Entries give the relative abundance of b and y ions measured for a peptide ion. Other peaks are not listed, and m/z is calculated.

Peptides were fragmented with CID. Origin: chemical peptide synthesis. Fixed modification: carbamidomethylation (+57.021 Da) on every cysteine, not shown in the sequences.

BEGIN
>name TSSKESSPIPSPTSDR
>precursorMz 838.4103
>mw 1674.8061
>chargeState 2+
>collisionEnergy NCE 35
            m/z  intensidad [%]      asignación
===============================================
        377.178               3             y3+
        404.214               3             b4+
        478.226               1             y4+
        533.257              12             b5+
        551.275               3           b11++
        575.278              16             y5+
        620.289               7             b6+
        662.310               6             y6+
        693.841               3           b14++
        700.854               5           y13++
        707.321              23             b7+
        744.370              15           y14++
        759.363             100             y7+
        787.886               4           y15++
        804.373               2             b8+
        872.447               5             y8+
        917.457              36             b9+
        969.500              74             y9+
       1014.510               2            b10+
       1056.532              22            y10+
       1101.542               7            b11+
       1143.564              32            y11+
       1272.607              18            y12+
       1299.643               2            b13+
       1501.702               8            b15+
END

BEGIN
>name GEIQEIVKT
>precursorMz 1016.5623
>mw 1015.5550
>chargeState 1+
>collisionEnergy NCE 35
            m/z  intensidad [%]      asignación
===============================================
        300.155               7             b3+
        347.229               2             y3+
        428.214               5             b4+
        460.313               6             y4+
        557.257              30             b5+
        589.356               8             y5+
        670.341              66             b6+
        717.414               4             y6+
        769.409             100             b7+
        830.498              28             y7+
        897.504              20             b8+
END

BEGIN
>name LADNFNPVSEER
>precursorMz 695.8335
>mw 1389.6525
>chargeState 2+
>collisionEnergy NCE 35
            m/z  intensidad [%]      asignación
===============================================
        300.155               2             b3+
        304.162               9             y2+
        358.682               4            y6++
        414.198               5             b4+
        433.204               9             y3+
        489.238               5            y8++
        520.236              31             y4+
        546.259               3            y9++
        561.267              19             b5+
        603.773              19           y10++
        619.305              10             y5+
        639.291              11           y11++
        675.310              31             b6+
        716.357             100             y6+
        772.362               5             b7+
        830.400              67             y7+
        871.431              11             b8+
        958.463               5             b9+
        977.469              17             y8+
       1087.505               4            b10+
       1091.512               9             y9+
       1206.539              11            y10+
       1216.548               4            b11+
END

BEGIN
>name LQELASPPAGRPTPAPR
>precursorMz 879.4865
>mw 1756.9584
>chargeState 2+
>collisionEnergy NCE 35
            m/z  intensidad [%]      asignación
===============================================
        272.172               8             y2+
        371.193              35             b3+
        426.246               2            y8++
        440.262              32             y4+
        461.764               8            y9++
        484.277               8             b4+
        510.291              10           y10++
        541.309               2             y5+
        555.314               5             b5+
        558.817              80           y11++
        602.333              32           y12++
        609.336               5           b12++
        637.852              10           y13++
        638.362             100             y6+
        642.346               8             b6+
        694.394              85           y14++
        743.904               8           b15++
        758.915              27           y15++
        792.431               2           b16++
        794.463               5             y7+
        822.944               2           y16++
        836.451               8             b8+
        851.485              18             y8+
        907.488               5             b9+
       1019.574               8            y10+
       1116.627              35            y11+
       1120.611              45            b11+
       1203.659              12            y12+
       1274.696              15            y13+
       1318.711              18            b13+
       1486.801              18            b15+
       1583.854               8            b16+
END

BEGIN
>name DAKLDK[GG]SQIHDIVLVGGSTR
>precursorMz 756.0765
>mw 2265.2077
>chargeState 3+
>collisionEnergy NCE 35
            m/z  intensidad [%]      asignación
===============================================
        276.167               2             y2+
        288.659               2            y6++
        315.166               3             b3+
        363.199               3             y3+
        394.735               2            y8++
        420.220              17             y4+
        428.250              15             b4+
        436.727               2            b7++
        477.242              74             y5+
        500.757               3            b8++
        508.790               2           y10++
        543.277              20             b5+
        557.299               6            b9++
        576.310              60             y6+
        577.320              51           y11++
        625.828              38           b10++
        633.862               6           y12++
        683.341              65           b11++
        689.394              91             y7+
        739.884              38           b12++
        741.407              25           y14++
        785.415               9             b6+
        788.462              77             y8+
        789.418             100           b13++
        845.960              40           b14++
        862.476              28           y15++
        872.447               6             b7+
        895.494              66           b15++
        901.547              37             y9+
        919.990              68           y16++
        924.005               8           b16++
        952.515               5           b17++
        976.532              78           y17++
        996.031               5           b18++
       1000.506               6             b8+
       1016.573              40            y10+
       1040.579               5           y18++
       1046.555               3           b19++
       1076.098               2           y19++
       1113.590              20             b9+
       1153.632              14            y11+
       1266.716               3            y12+
       1365.676               3            b11+
END

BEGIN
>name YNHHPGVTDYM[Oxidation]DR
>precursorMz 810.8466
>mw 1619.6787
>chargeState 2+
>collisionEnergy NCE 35
            m/z  intensidad [%]      asignación
===============================================
        415.172               9             b3+
        535.235              10            y9++
        552.231              32             b4+
        600.245              14             y4+
        603.764               6           y10++
        649.284               2             b5+
        672.294              22           y11++
        706.306               2             b6+
        715.272               3             y5+
        729.315               2           y12++
        915.388               2             y7+
        972.409               5             y8+
       1021.449              11             b9+
       1069.462             100             y9+
       1206.521              12            y10+
       1446.574               5            b12+
END

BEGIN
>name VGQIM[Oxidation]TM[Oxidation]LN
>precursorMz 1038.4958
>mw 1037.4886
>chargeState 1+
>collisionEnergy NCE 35
            m/z  intensidad [%]      asignación
===============================================
        393.180               1             y3+
        398.240               2             b4+
        494.228               6             y4+
        545.275              16             b5+
        641.263              20             y5+
        646.323              11             b6+
        754.347              12             y6+
        793.358              32             b7+
        882.406               4             y7+
        906.442             100             b8+
        939.427              10             y8+
END